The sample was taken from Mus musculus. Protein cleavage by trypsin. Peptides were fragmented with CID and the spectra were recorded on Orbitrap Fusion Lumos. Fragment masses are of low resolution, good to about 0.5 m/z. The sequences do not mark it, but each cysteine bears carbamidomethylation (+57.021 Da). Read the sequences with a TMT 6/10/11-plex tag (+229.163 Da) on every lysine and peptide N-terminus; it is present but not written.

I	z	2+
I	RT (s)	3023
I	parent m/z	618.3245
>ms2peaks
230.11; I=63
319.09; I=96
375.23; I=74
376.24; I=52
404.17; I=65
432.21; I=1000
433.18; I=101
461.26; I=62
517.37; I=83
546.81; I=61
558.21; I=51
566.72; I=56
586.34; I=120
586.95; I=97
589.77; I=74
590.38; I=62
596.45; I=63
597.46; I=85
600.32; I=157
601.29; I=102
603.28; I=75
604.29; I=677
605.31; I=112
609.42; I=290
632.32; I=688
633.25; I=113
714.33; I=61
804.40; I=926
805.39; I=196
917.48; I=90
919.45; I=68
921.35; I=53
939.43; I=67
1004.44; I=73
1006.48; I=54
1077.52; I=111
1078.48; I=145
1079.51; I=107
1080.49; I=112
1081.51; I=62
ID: SSLDGDLSGR
How sure: very high
Not ruled out: -
Mods: only the fixed ones | Chemical formula: C47[13C]4H87N14[15N]O20 | Mass error: -1.0 ppm | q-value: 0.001 | Species: Mus musculus | Specificity: one end was not made by the enzyme | Residues whose order the peaks leave open: G5-D6, G9-R10
Interpreted peaks: 319.09: y3, 404.17: b2, 432.21: y4, 433.18: y4 iso1, 517.37: b3, 586.34: y6-18, 604.29: y6, 605.31: y6 iso1, 609.42: precursor-18(2+), 632.32: b4, 633.25: b4 iso1, 804.40: b6, 805.39: b6 iso1, 917.48: b7, 919.45: y9, 1004.44: b8